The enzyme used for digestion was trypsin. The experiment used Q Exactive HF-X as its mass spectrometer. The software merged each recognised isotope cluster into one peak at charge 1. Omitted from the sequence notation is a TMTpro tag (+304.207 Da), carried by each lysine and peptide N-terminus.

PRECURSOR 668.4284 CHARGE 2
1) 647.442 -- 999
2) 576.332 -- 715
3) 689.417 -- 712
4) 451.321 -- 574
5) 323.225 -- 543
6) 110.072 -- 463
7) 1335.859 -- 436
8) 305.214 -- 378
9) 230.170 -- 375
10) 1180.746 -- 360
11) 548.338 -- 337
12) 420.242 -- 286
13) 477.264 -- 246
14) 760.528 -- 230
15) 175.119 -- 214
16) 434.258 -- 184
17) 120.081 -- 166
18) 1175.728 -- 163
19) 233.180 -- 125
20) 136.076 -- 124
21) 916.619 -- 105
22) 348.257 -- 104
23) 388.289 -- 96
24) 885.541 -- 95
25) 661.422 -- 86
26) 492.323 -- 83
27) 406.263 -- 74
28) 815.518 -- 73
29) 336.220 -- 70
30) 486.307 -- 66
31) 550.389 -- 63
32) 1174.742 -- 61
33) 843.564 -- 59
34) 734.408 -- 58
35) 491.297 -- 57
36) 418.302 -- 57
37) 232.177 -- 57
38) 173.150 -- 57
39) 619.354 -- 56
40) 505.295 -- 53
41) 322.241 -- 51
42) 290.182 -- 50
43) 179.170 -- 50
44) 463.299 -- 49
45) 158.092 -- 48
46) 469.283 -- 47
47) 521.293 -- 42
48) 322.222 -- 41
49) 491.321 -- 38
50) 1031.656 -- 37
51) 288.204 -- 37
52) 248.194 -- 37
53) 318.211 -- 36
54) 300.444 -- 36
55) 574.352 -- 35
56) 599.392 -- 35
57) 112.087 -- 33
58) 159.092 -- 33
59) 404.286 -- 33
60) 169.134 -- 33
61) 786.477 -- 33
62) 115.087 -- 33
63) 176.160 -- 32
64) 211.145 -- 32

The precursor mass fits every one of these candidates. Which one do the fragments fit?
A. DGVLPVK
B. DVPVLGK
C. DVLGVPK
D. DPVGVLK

A, DGVLPVK. Looking at matched b and y ions, we get 11 for A, 4 for B, 6 for C and 4 for D.

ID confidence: strong, 95%
Marked peaks: 647.442 y3+ | 576.332 b3+ | 689.417 b4+ | 451.321 y1+ | 1335.859 p+ | 305.214 tag ion | 548.338 a3+ | 420.242 b1+ | 477.264 b2+ | 760.528 y4+ | 916.619 y6+ | 885.541 b6+ | 661.422 a4+ | 550.389 y2+ | 786.477 b5+ | 211.145 internal-LP